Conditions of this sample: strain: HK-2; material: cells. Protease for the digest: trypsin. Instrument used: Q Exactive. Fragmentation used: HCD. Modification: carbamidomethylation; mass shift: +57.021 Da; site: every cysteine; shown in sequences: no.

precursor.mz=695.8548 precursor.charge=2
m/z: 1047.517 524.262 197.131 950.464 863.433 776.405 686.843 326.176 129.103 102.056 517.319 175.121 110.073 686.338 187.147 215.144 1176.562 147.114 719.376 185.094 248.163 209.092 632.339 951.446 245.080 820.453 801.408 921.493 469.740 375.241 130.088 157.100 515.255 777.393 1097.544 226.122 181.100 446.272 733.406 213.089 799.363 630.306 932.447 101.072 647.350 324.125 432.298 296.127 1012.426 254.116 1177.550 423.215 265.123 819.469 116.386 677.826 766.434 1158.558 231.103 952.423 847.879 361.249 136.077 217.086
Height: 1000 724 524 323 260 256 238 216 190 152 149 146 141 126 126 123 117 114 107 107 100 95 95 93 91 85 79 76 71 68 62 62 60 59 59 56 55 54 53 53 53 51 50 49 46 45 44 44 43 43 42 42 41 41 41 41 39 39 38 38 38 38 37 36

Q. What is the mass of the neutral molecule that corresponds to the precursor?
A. The value is 1389.695 Da, the product of (m/z − 1.00728) and 2.

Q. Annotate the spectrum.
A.
ion	m/z
y1	175.121
y3	375.241
y4	446.272
y5	517.319
y6	632.339
y7	719.376
y8	776.405
y9	863.433
y10	950.464
y11	1047.517
y11(2+)	524.262
y12	1176.562
b2	215.144
y9-H2O(2+)	423.215
y10-H2O	932.447
y11-H2O(2+)	515.255
y12-H2O	1158.558
y13-H2O(2+)	630.306
b2-H2O	197.131
b3-H2O	326.176
a2	187.147
p-H2O(2+)	686.843
int PS-CO	157.100
int PS	185.094
imm. E	102.056

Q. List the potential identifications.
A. LTEPSSGSDAASIR [secure, 99%]

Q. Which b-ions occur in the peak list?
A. b2.